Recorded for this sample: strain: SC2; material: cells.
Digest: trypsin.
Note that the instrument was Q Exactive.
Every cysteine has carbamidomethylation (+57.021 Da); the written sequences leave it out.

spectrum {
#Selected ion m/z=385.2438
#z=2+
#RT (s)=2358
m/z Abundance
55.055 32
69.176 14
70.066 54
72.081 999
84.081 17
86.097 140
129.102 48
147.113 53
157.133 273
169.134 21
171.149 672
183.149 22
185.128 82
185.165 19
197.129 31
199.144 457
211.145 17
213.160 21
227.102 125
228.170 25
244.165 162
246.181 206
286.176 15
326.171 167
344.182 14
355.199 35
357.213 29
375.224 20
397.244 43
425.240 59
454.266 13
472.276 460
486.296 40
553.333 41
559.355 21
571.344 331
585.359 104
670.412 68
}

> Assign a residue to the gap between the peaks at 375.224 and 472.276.
The difference is 97.052, which corresponds to proline (P), residue mass 97.053.

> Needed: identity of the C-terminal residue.
K, that is, lysine.

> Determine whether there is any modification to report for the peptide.
No, nothing to report.

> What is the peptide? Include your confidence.
1. VVVPEVK (99%)

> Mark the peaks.
- Imm-V, 72.081
- a2, 171.149
- y4, 472.276
- b2, 199.144
- y5, 571.344
- y2, 246.181
- internal-VPE, 326.171
- internal-PE, 227.102
- y6, 670.412
- internal-VVPE, 425.240
- Imm-P, 70.066
- y1, 147.113
- y1-H2O, 129.102
- y5-H2O, 553.333
- internal-VP, 197.129
- y3-H2O, 357.213
- y2-H2O, 228.170
- internal-VP-CO, 169.134
- y3, 375.224
- Imm-K-NH3, 84.081
- y5^2, 286.176
- y4-H2O, 454.266